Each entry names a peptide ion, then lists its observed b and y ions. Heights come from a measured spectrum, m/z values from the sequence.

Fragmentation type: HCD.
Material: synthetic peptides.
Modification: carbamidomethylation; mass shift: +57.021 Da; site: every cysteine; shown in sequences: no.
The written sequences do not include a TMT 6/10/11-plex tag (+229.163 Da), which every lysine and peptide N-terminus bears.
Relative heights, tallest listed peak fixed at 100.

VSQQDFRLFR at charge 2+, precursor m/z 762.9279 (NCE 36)
175.1190	40	y1
322.1874	9	y2
329.2386	41	b1
369.7241	3	y5++
416.2707	14	b2
435.2714	13	y3
544.3292	12	b3
545.7958	14	b7++
598.8122	4	y9++
602.3378	4	b8++
672.3878	10	b4
675.8720	16	b9++
738.4410	49	y5
787.4147	100	b5
853.4679	3	y6
934.4832	4	b6
1090.5842	4	b7
1109.5851	3	y8
1196.6171	14	y9
1203.6683	3	b8
1350.7367	24	b9

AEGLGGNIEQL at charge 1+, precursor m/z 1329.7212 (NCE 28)
260.1605	2	y2
301.2073	13	b1
389.2031	2	y3
430.2499	43	b2
487.2714	17	b3
600.3555	59	b4
657.3769	32	b5
714.3984	23	b6
730.3730	4	y7
828.4413	69	b7
843.4570	4	y8
900.4785	13	y9
941.5254	85	b8
1029.5211	9	y10
1070.5680	100	b9
1198.6266	81	b10

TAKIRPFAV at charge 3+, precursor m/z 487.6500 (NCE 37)
118.0863	17	y1
189.1234	17	y2
331.2179	10	b1
336.1918	2	y3
380.2601	100	b3++
402.2550	6	b2
433.2445	15	y4
436.8021	44	b4++
514.8527	15	b5++
530.3475	6	y7++
565.8660	25	y8++
589.3456	4	y5
636.9133	6	b7++
672.4318	4	b8++
702.4297	4	y6
1130.7247	2	y8

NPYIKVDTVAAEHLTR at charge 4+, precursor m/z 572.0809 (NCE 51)
175.1190	40	y1
263.6584	9	y4++
276.1666	13	y2
344.2131	100	b1
389.2507	20	y3
441.2659	12	b2
526.3096	19	y4
537.8392	23	b5++
587.3734	2	b6++
604.3292	24	b3
606.3226	1	y11++
644.8869	28	b7++
655.3522	5	y5
695.4108	3	b8++
717.4133	7	b4
726.3893	6	y6
744.9449	1	b9++
797.4265	8	y7
997.5425	1	y9

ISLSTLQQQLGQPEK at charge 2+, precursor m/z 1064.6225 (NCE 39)
343.2543	25	b1
376.2757	35	y1
430.2863	25	b2
505.3183	4	y2
543.3704	18	b3
602.3711	100	y3
630.4024	19	b4
730.4297	6	y4
731.4501	22	b5
787.4511	27	y5
844.5341	17	b6
900.5352	13	y6
972.5927	18	b7
1028.5938	6	y7
1100.6512	10	b8
1156.6523	4	y8
1228.7098	11	b9
1284.7109	4	y9
1341.7939	6	b10
1397.7950	3	y10
1398.8154	5	b11
1526.8740	4	b12
1585.8748	1	y12

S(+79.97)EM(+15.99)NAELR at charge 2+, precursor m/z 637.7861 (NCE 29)
175.1190	32	y1
288.2030	100	y2
397.1686	17	b1
417.2456	7	y3
488.2827	8	y4
526.2112	6	b2
602.3256	7	y5
673.2466	5	b3
749.3610	6	y6
787.2895	4	b4
858.3266	6	b5
878.4036	9	y7
987.3692	30	b6
1100.4532	6	b7

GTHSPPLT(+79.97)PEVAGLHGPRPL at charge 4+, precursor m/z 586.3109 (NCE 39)
229.1547	12	y2
263.1528	31	b3++
287.1917	8	b1
306.6688	19	b4++
338.6981	51	y6++
355.1952	6	b5++
388.2393	8	b2
403.7216	6	b6++
459.2694	13	y9++
482.3085	33	y4
508.8036	16	y10++
525.2983	6	b3
539.3300	100	y5
545.2869	7	y15+++
573.3250	13	y11++
577.6378	23	y16+++
612.3303	14	b4
621.8513	67	y12++
676.3889	63	y6
712.3583	26	y13++
768.9003	6	y14++
789.4730	7	y7
817.4267	12	y15++
846.4944	40	y8
865.9531	22	y16++
917.5316	41	y9
919.5199	6	b7
1016.6000	24	y10
1145.6426	10	y11
1242.6953	49	y12
1423.7094	9	y13

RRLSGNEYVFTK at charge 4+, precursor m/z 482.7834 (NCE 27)
239.1653	6	y2++
312.6996	12	y3++
348.2033	30	b7+++
376.2757	36	y1
402.5578	39	b8+++
435.5806	15	b9+++
457.2801	2	b6++
477.3234	65	y2
484.6034	3	b10+++
518.2859	2	b11+++
521.8014	53	b7++
603.3331	100	b8++
624.3918	59	y3
652.8672	89	b9++
723.4603	4	y4
726.4015	14	b10++

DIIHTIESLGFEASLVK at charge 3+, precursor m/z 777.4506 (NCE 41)
345.1971	18	b1
354.7157	76	b4++
376.2757	87	y1
405.2396	97	b5++
458.2812	40	b2
461.7816	14	b6++
475.3441	53	y2
526.3029	40	b7++
569.8189	29	b8++
571.3653	100	b3
588.4282	23	y3
654.8717	17	b10++
675.4603	35	y4
708.4242	27	b4
746.4974	30	y5
809.4719	13	b5
875.5400	15	y6
922.5559	5	b6
1022.6083	7	y7
1051.5985	5	b7
1079.6299	16	y8
1192.7139	2	y9

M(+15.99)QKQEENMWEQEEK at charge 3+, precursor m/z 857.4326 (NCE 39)
376.2757	100	y1
377.2056	6	b1
431.7647	3	b3++
505.3183	70	y2
560.3152	9	b5++
624.8365	14	b6++
634.3609	60	y3
681.8580	42	b7++
747.3783	19	b8++
762.4195	57	y4
840.4179	6	b9++
891.4621	62	y5
1033.5168	4	y12++
1077.5414	32	y6
1208.5819	14	y7
1322.6249	7	y8

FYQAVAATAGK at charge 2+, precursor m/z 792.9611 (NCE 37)
376.2757	90	y1
377.2386	100	b1
433.2972	49	y2
459.2845	33	y8++
504.3343	39	y3
540.3019	49	b2
605.3820	42	y4
668.3605	74	b3
676.4191	49	y5
739.3976	85	b4
747.4562	74	y6
838.4661	54	b5
846.5247	35	y7
909.5032	44	b6
917.5618	38	y8
980.5403	31	b7
1045.6204	15	y9
1081.5880	20	b8
1152.6251	11	b9
1208.6836	26	y10
1209.6465	19	b10

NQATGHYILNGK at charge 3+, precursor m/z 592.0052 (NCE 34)
344.2131	2	b1
376.2757	7	y1
419.7221	100	b6++
433.2972	23	y2
472.2717	3	b2
501.2538	56	b7++
537.3189	1	y7++
543.3088	5	b3
547.3401	47	y3
557.7958	17	b8++
614.3378	3	b9++
644.3565	7	b4
660.4242	44	y4
701.3780	27	b5
773.5082	19	y5
838.4369	10	b6
936.5716	6	y6
1001.5002	1	b7

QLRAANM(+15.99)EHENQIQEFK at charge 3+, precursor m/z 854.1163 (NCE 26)
358.2288	12	b1
376.2757	53	y1
442.2692	6	b6++
471.3128	7	b2
515.7869	1	b7++
523.3442	61	y2
580.3082	12	b8++
627.4139	5	b3
648.8376	19	b9++
652.3867	52	y3
701.3698	5	y9++
713.3589	18	b10++
765.8911	3	y10++
769.4882	4	b5
770.3804	22	b11++
780.4453	100	y4
834.4097	32	b12++
890.9517	11	b13++
893.5294	53	y5
954.9810	5	b14++
1019.5023	5	b15++
1021.5880	20	y6
1030.5665	3	b7
1135.6309	36	y7
1159.6091	7	b8
1264.6735	15	y8
1401.7324	6	y9